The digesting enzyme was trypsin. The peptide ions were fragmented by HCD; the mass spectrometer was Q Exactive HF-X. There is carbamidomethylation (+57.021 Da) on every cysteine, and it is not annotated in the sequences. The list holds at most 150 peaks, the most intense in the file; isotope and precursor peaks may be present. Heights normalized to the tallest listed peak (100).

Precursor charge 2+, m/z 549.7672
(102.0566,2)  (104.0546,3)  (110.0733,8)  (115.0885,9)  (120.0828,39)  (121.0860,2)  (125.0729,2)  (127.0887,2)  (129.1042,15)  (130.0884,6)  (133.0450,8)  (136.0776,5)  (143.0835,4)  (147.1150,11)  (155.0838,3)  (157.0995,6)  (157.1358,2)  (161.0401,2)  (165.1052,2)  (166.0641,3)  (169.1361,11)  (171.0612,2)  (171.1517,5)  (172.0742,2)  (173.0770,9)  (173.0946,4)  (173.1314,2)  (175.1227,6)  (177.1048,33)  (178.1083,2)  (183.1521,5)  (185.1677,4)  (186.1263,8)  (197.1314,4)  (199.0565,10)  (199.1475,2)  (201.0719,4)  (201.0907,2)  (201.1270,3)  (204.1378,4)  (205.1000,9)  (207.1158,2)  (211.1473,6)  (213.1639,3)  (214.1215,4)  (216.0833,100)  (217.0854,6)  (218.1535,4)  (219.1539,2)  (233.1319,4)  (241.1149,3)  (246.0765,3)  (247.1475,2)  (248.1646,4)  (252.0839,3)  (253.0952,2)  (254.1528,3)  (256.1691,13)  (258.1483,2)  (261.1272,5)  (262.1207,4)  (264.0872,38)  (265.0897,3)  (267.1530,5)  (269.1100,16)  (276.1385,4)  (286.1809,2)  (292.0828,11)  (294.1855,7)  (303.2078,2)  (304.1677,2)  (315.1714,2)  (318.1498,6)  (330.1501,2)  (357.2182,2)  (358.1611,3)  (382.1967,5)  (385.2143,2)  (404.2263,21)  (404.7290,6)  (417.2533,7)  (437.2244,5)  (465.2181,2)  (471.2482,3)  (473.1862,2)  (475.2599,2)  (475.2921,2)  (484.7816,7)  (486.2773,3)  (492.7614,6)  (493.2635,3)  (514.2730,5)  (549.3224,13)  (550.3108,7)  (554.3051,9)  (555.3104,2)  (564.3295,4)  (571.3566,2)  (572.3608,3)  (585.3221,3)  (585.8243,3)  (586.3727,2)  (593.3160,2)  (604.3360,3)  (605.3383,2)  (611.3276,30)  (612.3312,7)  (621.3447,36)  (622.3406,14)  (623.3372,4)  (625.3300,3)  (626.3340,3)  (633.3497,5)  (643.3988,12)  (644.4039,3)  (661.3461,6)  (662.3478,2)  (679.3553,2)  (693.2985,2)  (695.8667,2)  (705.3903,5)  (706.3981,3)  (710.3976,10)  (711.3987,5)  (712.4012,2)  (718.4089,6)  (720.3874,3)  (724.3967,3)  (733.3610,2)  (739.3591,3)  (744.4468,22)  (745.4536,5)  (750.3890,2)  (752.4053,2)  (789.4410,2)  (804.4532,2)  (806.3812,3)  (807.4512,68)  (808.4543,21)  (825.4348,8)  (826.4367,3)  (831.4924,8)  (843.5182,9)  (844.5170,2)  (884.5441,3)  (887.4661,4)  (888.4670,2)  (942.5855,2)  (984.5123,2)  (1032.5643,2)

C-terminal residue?
Lysine (K).

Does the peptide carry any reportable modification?
No modification to report.

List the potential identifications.
1) CMPVGPYFK | near certain, 99%

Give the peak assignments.
y1 = 147.1150, y2 = 294.1855, y4 = 554.3051, y5 = 611.3276, y6 = 710.3976, y7 = 807.4512, y7(2+) = 404.2263, b2 = 292.0828, y1-18 = 129.1042, y1-17 = 130.0884, a1 = 133.0450, a2 = 264.0872, int PVG = 254.1528, int GPY = 318.1498, int GPYF = 465.2181, int PVGPY = 514.2730, int PVGPYF = 661.3461, imm M = 104.0546, imm F = 120.0828, imm Y = 136.0776, imm F+i = 121.0860, a2+i = 265.0897, y7(2+)+i = 404.7290, y4+i = 555.3104, y5+i = 612.3312, int PVGPYF+i = 662.3478, y6+i = 711.3987, y6+2i = 712.4012, y7+i = 808.4543

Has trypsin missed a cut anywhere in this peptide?
None were missed.

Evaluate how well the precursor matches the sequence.
A theoretical m/z of 549.7592 puts the error at +14.6 ppm.